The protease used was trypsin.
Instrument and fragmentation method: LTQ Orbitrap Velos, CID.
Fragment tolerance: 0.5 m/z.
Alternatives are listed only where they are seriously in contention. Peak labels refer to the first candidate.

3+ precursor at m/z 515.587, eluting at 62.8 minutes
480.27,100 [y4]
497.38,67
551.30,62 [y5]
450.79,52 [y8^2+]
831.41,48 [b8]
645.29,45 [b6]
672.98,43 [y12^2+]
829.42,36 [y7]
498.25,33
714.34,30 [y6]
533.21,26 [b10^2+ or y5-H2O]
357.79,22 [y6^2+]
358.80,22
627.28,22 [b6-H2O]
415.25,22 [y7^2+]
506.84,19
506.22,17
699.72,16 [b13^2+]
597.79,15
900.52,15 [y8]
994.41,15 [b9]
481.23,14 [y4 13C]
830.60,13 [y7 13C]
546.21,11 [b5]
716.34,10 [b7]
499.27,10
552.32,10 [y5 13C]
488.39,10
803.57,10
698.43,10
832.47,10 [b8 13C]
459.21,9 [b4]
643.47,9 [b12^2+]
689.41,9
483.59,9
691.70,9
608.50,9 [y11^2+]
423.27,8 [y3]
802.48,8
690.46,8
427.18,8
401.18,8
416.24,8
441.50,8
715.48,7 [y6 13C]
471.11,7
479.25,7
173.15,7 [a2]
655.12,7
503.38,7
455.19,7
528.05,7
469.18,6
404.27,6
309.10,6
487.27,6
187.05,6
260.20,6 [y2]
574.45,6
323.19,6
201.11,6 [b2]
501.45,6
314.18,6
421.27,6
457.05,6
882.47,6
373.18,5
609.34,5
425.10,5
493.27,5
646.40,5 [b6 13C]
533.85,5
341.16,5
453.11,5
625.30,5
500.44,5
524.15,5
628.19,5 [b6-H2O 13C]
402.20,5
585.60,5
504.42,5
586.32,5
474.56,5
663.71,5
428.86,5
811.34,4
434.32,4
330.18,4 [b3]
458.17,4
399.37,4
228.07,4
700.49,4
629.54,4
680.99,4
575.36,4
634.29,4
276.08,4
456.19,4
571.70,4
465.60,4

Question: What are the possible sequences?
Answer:
1) SLEESVADYAGYLK (99%)

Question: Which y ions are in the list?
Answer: y2, y3, y4, y5, y6, y7, y8, y11 and y12.